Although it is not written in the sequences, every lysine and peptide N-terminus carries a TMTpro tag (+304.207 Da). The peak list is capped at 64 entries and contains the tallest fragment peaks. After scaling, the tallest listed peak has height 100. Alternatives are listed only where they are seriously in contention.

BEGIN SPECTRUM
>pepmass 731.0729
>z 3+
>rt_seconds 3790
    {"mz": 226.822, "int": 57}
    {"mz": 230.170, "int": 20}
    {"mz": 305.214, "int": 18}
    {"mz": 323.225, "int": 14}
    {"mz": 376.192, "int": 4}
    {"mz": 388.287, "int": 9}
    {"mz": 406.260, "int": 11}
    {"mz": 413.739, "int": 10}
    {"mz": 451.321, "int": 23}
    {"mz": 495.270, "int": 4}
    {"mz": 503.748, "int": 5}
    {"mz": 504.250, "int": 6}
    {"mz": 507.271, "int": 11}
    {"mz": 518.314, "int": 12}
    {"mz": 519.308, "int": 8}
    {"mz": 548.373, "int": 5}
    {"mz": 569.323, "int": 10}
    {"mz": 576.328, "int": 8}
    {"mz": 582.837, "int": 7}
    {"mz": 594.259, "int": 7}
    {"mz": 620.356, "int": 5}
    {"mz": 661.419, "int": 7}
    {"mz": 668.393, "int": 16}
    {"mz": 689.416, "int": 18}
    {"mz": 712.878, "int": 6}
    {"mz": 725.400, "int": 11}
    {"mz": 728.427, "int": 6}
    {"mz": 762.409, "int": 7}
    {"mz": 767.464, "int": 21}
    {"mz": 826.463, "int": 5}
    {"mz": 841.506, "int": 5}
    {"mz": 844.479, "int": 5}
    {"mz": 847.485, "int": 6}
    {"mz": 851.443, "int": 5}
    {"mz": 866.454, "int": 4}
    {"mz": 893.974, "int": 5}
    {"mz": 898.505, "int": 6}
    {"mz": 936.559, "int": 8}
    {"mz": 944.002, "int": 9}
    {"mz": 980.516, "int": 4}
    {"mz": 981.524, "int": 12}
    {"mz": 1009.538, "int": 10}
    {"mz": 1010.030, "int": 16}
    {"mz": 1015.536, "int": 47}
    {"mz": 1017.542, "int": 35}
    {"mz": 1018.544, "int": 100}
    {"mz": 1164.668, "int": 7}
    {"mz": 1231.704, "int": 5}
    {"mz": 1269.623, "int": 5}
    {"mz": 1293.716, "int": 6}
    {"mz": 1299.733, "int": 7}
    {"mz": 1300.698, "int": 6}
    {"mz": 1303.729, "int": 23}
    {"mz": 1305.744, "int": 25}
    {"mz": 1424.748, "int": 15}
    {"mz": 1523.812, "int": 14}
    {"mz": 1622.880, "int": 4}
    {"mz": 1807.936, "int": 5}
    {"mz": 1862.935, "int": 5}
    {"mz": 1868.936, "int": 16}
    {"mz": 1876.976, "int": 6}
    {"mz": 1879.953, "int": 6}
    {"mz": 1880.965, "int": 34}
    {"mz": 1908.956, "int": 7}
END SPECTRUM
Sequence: TYVVMEEVKQSNR (0.99)
Elemental formula: C83[13C]14H161N21[15N]4O29S
Monoisotopic mass: 2190.1964 Da
Mass error: +0.2 ppm
Share of listed intensity explained: 26%
Backbone bonds with an ion: 10 of 12
Annotated peaks: 767.46 (b4), 305.21 (tag ion), 668.39 (b3), 1424.75 (y9), 1523.81 (y10), 518.31 (y6^2), 406.26 (b1), 725.40 (p-NH3^3), 569.32 (b2), 1009.54 (b6-H2O), 936.56 (y5), 661.42 (EVK internal), 762.41 (y10^2), 1164.67 (y7), 582.84 (y7^2), 1293.72 (y8), 504.25 (y4), 712.88 (y9^2), 898.51 (b5), 844.48 (b9^2), 376.19 (y3), 1622.88 (y11)

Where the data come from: enzyme=trypsin. Acquisition instrument: Orbitrap Fusion Lumos.